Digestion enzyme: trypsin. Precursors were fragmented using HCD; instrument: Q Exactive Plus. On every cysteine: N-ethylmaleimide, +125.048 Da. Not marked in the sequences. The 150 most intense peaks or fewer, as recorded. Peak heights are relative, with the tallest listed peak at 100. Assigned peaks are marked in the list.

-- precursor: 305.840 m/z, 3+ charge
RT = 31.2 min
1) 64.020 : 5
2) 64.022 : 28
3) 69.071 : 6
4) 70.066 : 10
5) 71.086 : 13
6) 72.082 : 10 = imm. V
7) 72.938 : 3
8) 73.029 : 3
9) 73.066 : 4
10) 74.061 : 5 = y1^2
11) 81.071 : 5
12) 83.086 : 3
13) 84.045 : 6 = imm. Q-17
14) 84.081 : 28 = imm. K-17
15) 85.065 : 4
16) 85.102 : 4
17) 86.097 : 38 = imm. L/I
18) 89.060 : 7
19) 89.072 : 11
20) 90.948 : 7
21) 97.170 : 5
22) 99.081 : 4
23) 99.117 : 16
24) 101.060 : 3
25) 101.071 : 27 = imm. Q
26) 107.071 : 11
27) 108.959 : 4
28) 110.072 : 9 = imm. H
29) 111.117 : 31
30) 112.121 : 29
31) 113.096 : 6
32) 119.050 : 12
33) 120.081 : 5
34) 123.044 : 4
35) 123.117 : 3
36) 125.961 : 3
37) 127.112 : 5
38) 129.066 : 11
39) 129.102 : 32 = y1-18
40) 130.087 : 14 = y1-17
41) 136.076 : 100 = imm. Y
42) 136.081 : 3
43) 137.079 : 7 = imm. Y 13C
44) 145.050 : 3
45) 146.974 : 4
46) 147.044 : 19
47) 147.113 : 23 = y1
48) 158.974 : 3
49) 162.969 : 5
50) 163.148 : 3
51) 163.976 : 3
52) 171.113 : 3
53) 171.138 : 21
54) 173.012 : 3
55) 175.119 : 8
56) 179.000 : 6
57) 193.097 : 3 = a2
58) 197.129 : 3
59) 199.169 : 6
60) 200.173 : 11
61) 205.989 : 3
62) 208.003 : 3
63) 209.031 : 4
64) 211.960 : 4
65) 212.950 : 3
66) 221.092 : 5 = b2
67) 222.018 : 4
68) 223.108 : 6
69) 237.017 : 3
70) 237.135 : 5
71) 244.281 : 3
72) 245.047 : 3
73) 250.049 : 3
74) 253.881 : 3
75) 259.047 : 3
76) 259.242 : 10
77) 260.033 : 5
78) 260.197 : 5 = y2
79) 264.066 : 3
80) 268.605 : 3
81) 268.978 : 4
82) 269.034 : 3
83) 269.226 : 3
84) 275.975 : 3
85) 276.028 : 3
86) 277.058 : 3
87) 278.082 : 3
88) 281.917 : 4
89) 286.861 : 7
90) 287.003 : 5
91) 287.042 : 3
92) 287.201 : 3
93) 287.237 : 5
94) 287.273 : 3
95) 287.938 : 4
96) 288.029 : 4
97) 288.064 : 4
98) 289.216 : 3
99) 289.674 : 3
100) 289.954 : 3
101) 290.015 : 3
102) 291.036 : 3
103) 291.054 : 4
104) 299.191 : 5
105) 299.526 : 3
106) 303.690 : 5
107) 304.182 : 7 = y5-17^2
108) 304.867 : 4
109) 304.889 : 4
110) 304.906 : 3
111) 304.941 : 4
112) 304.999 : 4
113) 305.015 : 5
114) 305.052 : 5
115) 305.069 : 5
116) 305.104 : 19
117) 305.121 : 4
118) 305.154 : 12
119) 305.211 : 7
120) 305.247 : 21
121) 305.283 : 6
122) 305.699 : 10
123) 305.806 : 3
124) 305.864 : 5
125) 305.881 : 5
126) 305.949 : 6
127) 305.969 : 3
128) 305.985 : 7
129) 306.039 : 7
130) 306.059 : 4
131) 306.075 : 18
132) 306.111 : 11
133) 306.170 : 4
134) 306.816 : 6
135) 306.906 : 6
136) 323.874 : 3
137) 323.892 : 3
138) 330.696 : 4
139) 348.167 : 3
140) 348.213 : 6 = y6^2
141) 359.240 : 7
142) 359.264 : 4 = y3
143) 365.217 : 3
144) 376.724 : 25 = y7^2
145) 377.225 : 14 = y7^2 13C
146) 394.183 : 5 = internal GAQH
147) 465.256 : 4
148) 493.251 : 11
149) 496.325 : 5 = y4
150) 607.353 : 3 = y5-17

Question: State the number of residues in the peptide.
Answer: It has 8 residues.

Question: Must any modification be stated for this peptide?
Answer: Modifications to report: none.

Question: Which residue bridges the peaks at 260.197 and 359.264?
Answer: Subtraction gives 99.067, which matches the residue mass of valine (V) (99.068).

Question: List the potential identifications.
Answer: YGAQHVIK
ID confidence: 99%

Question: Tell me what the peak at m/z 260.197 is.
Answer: Peak at m/z 260.197, assigned y2: the last 2 residues (IK), charge 1+.

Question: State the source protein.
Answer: Presenilin homolog (Psn, O02194), residues 99 to 106.

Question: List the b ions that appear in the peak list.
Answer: b2.